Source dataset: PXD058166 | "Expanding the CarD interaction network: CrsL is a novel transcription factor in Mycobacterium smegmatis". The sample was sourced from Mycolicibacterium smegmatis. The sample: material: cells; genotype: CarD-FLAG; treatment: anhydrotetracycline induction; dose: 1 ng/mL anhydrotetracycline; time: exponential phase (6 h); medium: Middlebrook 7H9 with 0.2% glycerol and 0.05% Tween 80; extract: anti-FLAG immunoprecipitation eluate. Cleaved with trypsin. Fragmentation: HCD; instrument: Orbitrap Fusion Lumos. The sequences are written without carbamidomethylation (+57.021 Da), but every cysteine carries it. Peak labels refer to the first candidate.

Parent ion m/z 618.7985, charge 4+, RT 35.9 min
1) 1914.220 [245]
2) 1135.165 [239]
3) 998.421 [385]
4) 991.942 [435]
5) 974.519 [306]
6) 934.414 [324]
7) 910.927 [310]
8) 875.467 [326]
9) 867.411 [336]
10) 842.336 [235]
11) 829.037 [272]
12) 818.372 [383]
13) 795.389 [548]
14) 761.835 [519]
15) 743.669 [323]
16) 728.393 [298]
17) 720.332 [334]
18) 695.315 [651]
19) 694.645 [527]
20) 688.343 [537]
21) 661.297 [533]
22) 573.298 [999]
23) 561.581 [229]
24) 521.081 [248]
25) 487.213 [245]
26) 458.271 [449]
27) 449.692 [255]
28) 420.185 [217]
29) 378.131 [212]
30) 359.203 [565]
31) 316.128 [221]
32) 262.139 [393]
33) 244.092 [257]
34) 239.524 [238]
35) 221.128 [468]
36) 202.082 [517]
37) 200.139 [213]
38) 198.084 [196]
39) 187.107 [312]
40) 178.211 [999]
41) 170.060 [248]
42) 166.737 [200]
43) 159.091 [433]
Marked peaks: y5 at 573.298, y3 at 359.203, b15²⁺ at 795.389, b13²⁺ at 688.343, y4-NH3²⁺ at 221.128, y4 at 458.271, y8 at 998.421, y6 at 720.332, b8 at 875.467, b9 at 974.519, b7 at 728.393, GGE internal at 244.092
Interpretation: KKGGEVEFVSADQVDYM[Oxidation]DVSPR
Estimated confidence: 90%
Elemental formula: C106H166N28O38S | Precursor mass error: +0.4 ppm | Matched intensity: 34% | Backbone bonds with an ion: 10 of 21 | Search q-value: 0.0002 | Stretches of unproven order: K1-E7, S10-Q13, S20-R22